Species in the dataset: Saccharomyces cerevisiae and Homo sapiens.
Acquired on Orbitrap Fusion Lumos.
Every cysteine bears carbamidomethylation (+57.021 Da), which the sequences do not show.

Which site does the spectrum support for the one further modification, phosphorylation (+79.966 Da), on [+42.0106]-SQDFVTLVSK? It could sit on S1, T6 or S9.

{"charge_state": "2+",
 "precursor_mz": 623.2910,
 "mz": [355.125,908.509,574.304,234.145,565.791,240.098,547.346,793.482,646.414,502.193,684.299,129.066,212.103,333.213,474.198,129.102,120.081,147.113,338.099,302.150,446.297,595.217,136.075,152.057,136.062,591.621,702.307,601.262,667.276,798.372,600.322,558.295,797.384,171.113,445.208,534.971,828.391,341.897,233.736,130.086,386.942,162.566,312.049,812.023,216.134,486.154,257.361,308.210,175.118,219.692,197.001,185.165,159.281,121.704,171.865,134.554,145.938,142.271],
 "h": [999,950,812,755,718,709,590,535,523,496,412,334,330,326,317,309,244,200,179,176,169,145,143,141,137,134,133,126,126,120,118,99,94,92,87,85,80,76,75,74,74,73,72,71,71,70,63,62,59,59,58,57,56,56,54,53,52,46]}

The answer is S1, corresponding to [+42.0106]-S[+79.9663]QDFVTLVSK. y5 at 547.346, y7 at 793.482 and y8 at 908.509 can be explained by S1 but not by T6. Compatible with y2 at 234.145, y5 at 547.346 and y8 at 908.509: S1. Not compatible: S9.

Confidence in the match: 99%
Assignments: 120.081 is Imm-F; 129.102 is y1-H2O; 130.086 is y1-NH3; 147.113 is y1; 216.134 is y2-H2O; 234.145 is y2; 240.098 is b2-H3PO4; 333.213 is y3; 355.125 is b3-H3PO4; 446.297 is y4; 502.193 is b4-H3PO4; 547.346 is y5; 574.304 is prec-H3PO4²⁺; 601.262 is b5-H3PO4; 646.414 is y6; 702.307 is b6-H3PO4; 793.482 is y7; 908.509 is y8